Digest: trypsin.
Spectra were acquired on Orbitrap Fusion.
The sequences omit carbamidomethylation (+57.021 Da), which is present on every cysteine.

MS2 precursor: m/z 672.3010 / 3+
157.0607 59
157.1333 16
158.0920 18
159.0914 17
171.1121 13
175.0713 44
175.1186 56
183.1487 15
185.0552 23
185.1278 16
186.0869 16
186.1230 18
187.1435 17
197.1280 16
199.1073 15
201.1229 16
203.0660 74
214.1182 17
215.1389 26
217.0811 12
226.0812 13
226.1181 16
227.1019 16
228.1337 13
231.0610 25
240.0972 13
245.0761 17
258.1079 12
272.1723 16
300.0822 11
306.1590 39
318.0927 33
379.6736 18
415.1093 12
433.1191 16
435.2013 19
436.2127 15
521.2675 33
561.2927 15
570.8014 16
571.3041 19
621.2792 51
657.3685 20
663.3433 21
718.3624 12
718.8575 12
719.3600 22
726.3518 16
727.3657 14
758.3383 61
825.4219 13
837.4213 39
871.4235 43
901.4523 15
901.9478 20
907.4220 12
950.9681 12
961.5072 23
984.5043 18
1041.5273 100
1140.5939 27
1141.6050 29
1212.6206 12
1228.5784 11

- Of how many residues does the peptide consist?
  Residues: 17.

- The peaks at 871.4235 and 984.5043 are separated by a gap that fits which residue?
  The residue mass of leucine or isoleucine (L/I) is 113.0841, which matches the gap of 113.0808.

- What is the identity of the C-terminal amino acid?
  R (arginine).

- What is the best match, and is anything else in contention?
  SDDDEQNAVGLLHWEMR 99%

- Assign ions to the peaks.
  * 158.0920 = y1-NH3
* 159.0914 = imm. W
* 171.1121 = internal AV
* 175.0713 = a2
* 175.1186 = y1
* 185.0552 = b2-H2O
* 186.0869 = internal NA
* 203.0660 = b2
* 217.0811 = internal DE-CO
* 228.1337 = internal AVG
* 231.0610 = internal DD
* 240.0972 = internal EQ-H2O
* 245.0761 = internal DE
* 258.1079 = internal EQ
* 300.0822 = b3-H2O
* 306.1590 = y2
* 318.0927 = b3
* 379.6736 = y5++
* 415.1093 = b4-H2O
* 433.1191 = b4
* 435.2013 = y3
* 436.2127 = y6++
* 521.2675 = y8++
* 570.8014 = y9++
* 571.3041 = y9++ isotope
* 621.2792 = y4
* 663.3433 = y11++
* 718.3624 = y12-H2O++
* 718.8575 = y12-NH3++
* 727.3657 = y12++
* 758.3383 = y5
* 871.4235 = y6
* 984.5043 = y7
* 1041.5273 = y8
* 1140.5939 = y9
* 1141.6050 = y9 isotope

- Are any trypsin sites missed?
  It has none.

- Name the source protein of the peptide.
  Methylenetetrahydrofolate--tRNA-(uracil-5-)-methyltransferase TrmFO (trmFO, Q5LST0, Ruegeria pomeroyi), residues 58 to 74.

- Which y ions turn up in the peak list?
  y1, y2, y3, y4, y5, y6, y7, y8, y9, y11 and y12.